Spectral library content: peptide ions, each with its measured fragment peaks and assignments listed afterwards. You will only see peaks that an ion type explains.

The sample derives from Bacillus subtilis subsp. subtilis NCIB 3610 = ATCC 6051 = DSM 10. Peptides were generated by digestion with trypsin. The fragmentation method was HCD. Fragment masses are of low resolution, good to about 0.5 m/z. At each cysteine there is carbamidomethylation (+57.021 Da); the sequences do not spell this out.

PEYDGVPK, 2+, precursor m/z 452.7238
209.2 / 2 b2-H2O,
226.1 / 20 y2-H2O,
227.1 / 34 b2,
244.2 / 100 y2,
390.2 / 13 b3,
391.2 / 2 b3 iso1,
400.2 / 10 y4,
401.3 / 3 y4 iso1,
487.1 / 3 b4-H2O,
505.1 / 10 b4,
506.1 / 2 b4 iso1,
515.2 / 4 y5,
516.2 / 2 y5 iso1,
534.1 / 3 a5,
544.1 / 2 b5-H2O,
562.1 / 10 b5,
563.1 / 2 b5 iso1,
661.2 / 7 b6,
662.2 / 2 b6 iso1,
678.3 / 21 y6,
679.4 / 4 y6 iso1,
789.3 / 2 y7-H2O,
807.3 / 18 y7,
808.4 / 5 y7 iso1
Certainty: very high

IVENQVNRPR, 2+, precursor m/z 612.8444
213.2 / 52 b2,
254.1 / 10 y2-H2O,
255.1 / 17 y2-NH3,
272.2 / 59 y2,
342.2 / 15 b3,
385.3 / 10 y6 2+,
411.2 / 13 y3-NH3,
442.4 / 100 y7 2+,
456.2 / 8 b4,
506.9 / 32 y8 2+,
525.3 / 40 y4-NH3,
526.3 / 8 y4-NH3 iso1,
542.3 / 13 y4,
556.5 / 42 y9 2+,
584.2 / 10 b5,
641.3 / 13 y5,
866.5 / 33 y7-NH3,
867.6 / 9 y7-NH3 iso1,
883.6 / 13 y7,
953.5 / 24 b8,
1012.5 / 17 y8,
1013.5 / 8 y8 iso1,
1111.5 / 6 y9
Certainty: very high

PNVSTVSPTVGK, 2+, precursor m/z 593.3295
204.1 / 19 y2,
212.1 / 100 b2,
303.2 / 21 y3,
311.2 / 38 b3,
501.3 / 24 y5,
584.3 / 55 precursor-H2O 2+,
588.3 / 54 y6,
788.3 / 23 y8,
875.4 / 44 y9,
974.6 / 19 y10
Certainty: very high